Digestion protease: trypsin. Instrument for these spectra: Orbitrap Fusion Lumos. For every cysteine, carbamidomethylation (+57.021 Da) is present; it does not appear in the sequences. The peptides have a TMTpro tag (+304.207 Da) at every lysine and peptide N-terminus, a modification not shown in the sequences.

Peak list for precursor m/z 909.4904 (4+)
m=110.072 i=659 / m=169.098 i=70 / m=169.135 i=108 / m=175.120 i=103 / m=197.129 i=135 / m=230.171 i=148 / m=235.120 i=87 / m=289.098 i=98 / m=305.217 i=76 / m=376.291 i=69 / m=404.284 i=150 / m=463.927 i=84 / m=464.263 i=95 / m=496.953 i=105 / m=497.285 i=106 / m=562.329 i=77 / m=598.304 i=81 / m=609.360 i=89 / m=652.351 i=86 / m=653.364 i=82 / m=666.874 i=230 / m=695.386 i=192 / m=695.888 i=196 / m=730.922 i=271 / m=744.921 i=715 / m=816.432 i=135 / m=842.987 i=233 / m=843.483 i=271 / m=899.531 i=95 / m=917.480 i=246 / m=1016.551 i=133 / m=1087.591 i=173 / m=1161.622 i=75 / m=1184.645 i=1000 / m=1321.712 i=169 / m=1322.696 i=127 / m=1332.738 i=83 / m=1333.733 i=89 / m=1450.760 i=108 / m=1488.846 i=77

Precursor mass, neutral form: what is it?
Taking the proton mass 1.00728 off the m/z and then multiplying by 4 gives 3633.932 Da.

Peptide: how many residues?
Number of residues: 27.

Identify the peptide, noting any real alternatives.
1. VHKEDDGVPVICQVEHPAVTGNLQTQR (confidence 0.99)

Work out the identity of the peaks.
ion	m/z
y1 +R	175.12
y7	816.43
y8 +T	917.48
y9 +V	1016.55
y10 +A	1087.59
y11 +P	1184.65
y12 +H	1321.71
y13 +E	1450.76
b1 +V	404.28
b5++	609.36
b6 +D	1332.74
b6++	666.87
b7++ +G	695.39
b7+++	463.93
b8 +V	1488.85
b8++	744.92
b8+++	496.95
b10++ +PV	842.99
b10+++	562.33
b11++ +I	899.53
b12+++ +C	653.36
y12-H2O++	652.35
a1	376.29
int. PA	169.10
int. VP-CO	169.14
int. VP	197.13
int. HP	235.12
int. CQ	289.10
int. PVICQ	598.30
imm H	110.07
tag ion	305.22
b7+++ 13C	464.26
b8+++ 13C	497.29
b7++ 13C	695.89
b10++ 13C	843.48
b6 13C	1333.73

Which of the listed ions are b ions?
b1, b5, b6, b7, b8, b10, b11 and b12.

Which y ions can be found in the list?
y1, y7, y8, y9, y10, y11, y12 and y13.